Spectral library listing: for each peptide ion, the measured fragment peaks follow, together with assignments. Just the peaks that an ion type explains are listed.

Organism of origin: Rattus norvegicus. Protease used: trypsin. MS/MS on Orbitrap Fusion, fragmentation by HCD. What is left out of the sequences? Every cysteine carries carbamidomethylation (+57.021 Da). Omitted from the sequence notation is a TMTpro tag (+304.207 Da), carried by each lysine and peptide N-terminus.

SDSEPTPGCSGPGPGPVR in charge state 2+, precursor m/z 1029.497
155.081 ... 7 "int PG"
157.109 ... 4 "y1-H2O"
169.134 ... 4 "int PV-CO"
175.119 ... 33 "y1"
197.128 ... 3 "int PV"
305.214 ... 21 "whole tag"
309.156 ... 5 "int GPGP"
315.112 ... 4 "int PGC"
351.202 ... 4 "int PGPV"
354.213 ... 8 "y3-NH3"
364.251 ... 12 "a1"
371.240 ... 8 "y3"
392.246 ... 34 "b1"
411.235 ... 5 "y4-NH3"
489.263 ... 3 "b2-H2O"
505.277 ... 5 "int PGPGPV"
507.273 ... 100 "b2"
508.289 ... 10 "y5-NH3"
525.314 ... 15 "y5"
565.309 ... 4 "y6-NH3"
566.311 ... 12 "a3"
576.295 ... 6 "b3-H2O"
582.335 ... 5 "y6"
594.305 ... 29 "b3"
662.362 ... 12 "y7-NH3"
679.389 ... 21 "y7"
695.353 ... 34 "a4"
705.338 ... 10 "b4-H2O"
719.383 ... 9 "y8-NH3"
723.348 ... 99 "b4"
736.410 ... 20 "y8"
820.401 ... 8 "b5"
823.442 ... 10 "y9"
893.453 ... 9 "a6"
903.436 ... 9 "b6-H2O"
921.448 ... 30 "b6"
983.475 ... 6 "y10"
1020.993 ... 28 "p-NH3²⁺"
1040.495 ... 4 "y11"
1120.521 ... 8 "y12-NH3"
1121.521 ... 10 "y12-NH3 isotope"
1137.546 ... 46 "y12"
1238.591 ... 4 "y13"
1318.627 ... 5 "y14-NH3"
1335.647 ... 49 "y14"
1379.609 ... 5 "b11"
1380.606 ... 6 "b11 isotope"
1464.689 ... 3 "y15"
1534.696 ... 4 "y16-NH3"
1551.721 ... 14 "y16"
Certainty: confident, 99%

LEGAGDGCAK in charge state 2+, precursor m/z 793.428
305.214 ... 71 "whole tag"
390.303 ... 45 "a1"
418.298 ... 92 "b1"
451.320 ... 65 "y1"
519.346 ... 12 "a2"
522.357 ... 34 "y2"
547.341 ... 56 "b2"
604.362 ... 24 "b3"
647.404 ... 21 "a4"
675.399 ... 30 "b4"
682.388 ... 13 "y3"
732.421 ... 12 "b5"
739.409 ... 100 "y4"
784.423 ... 11 "p-H2O²⁺"
847.448 ... 78 "b6"
854.436 ... 13 "y5"
904.468 ... 13 "b7"
911.457 ... 40 "y6"
982.494 ... 10 "y7"
1036.505 ... 11 "a8"
1039.516 ... 38 "y8"
1064.500 ... 28 "b8"
1107.541 ... 6 "a9"
1135.537 ... 11 "b9"
1150.549 ... 5 "y9-H2O"
1168.558 ... 33 "y9"
Certainty: confident, 99%

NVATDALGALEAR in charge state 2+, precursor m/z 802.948
158.092 ... 9 "y1-NH3"
175.119 ... 35 "y1"
229.129 ... 8 "y2-NH3"
242.150 ... 7 "int ALG"
246.156 ... 54 "y2"
305.214 ... 31 "whole tag"
375.198 ... 3 "y3"
391.262 ... 8 "a1"
419.257 ... 33 "b1"
490.330 ... 8 "a2"
518.325 ... 20 "b2"
559.319 ... 3 "y5"
589.363 ... 17 "b3"
616.341 ... 9 "y6"
690.412 ... 4 "b4"
729.424 ... 6 "y7"
794.439 ... 8 "p-NH3²⁺"
800.462 ... 100 "y8"
805.437 ... 21 "b5"
876.473 ... 16 "b6"
898.461 ... 4 "y9-NH3"
915.488 ... 7 "y9"
989.557 ... 5 "b7"
1016.536 ... 8 "y10"
1046.582 ... 6 "b8"
1087.572 ... 21 "y11"
1117.617 ... 10 "b9"
1186.639 ... 12 "y12"
Certainty: confident, 99%

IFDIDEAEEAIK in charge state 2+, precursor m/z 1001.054
120.081 ... 4 "immonium F"
201.087 ... 5 "int EA"
259.093 ... 4 "int EE"
305.215 ... 42 "whole tag"
316.113 ... 4 "int DEA"
390.303 ... 37 "a1"
418.298 ... 96 "b1"
445.157 ... 7 "int DEAE"
451.320 ... 100 "y1"
537.370 ... 6 "a2"
564.404 ... 27 "y2"
565.367 ... 15 "b2"
635.441 ... 37 "y3"
680.394 ... 63 "b3"
746.472 ... 5 "y4-H2O"
764.483 ... 15 "y4"
793.478 ... 12 "b4"
893.527 ... 13 "y5"
908.505 ... 34 "b5"
992.546 ... 6 "p-NH3²⁺"
1037.545 ... 20 "b6"
1093.606 ... 9 "y7"
1108.582 ... 11 "b7"
1237.625 ... 23 "b8"
1321.712 ... 7 "y9"
1322.712 ... 7 "y9 isotope"
1366.669 ... 18 "b9"
1437.708 ... 11 "b10"
1583.811 ... 8 "y11"
Certainty: confident, 99%

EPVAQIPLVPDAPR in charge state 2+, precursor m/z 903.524
158.092 ... 2 "y1-NH3"
169.133 ... 4 "int PV-CO"
175.119 ... 16 "y1"
183.149 ... 4 "int IP-CO"
197.128 ... 4 "int PV"
200.103 ... 3 "int AQ"
211.144 ... 6 "int IP"
213.087 ... 1 "int PD"
255.145 ... 14 "y2-NH3"
268.165 ... 3 "int PVA"
272.172 ... 18 "y2"
284.124 ... 3 "int PDA"
299.171 ... 2 "int VAQ"
305.214 ... 13 "whole tag"
310.212 ... 6 "int PLV"
325.198 ... 2 "y3-H2O"
326.182 ... 4 "y3-NH3"
343.208 ... 98 "y3"
396.224 ... 18 "int PVAQ"
406.262 ... 28 "a1"
434.257 ... 100 "b1"
441.209 ... 2 "y4-NH3"
509.308 ... 13 "int PVAQI"
522.294 ... 1 "int PLVPD"
531.309 ... 6 "b2"
538.261 ... 9 "y5-NH3"
555.288 ... 26 "y5"
593.329 ... 3 "int PLVPDA"
602.383 ... 7 "a3"
630.377 ... 15 "b3"
637.329 ... 2 "y6-NH3"
654.356 ... 6 "y6"
701.414 ... 17 "b4"
801.480 ... 4 "a5"
829.473 ... 32 "b5"
847.468 ... 2 "y8-NH3"
864.493 ... 49 "y8"
895.010 ... 2 "p-NH3²⁺"
914.562 ... 5 "a6"
942.557 ... 21 "b6"
977.576 ... 8 "y9"
1105.636 ... 5 "y10"
1176.673 ... 17 "y11"
1251.760 ... 3 "b9"
1275.745 ... 4 "y12"
1354.784 ... 1 "y13-H2O"
1372.793 ... 52 "y13"
1463.835 ... 1 "b11"
Certainty: confident, 99%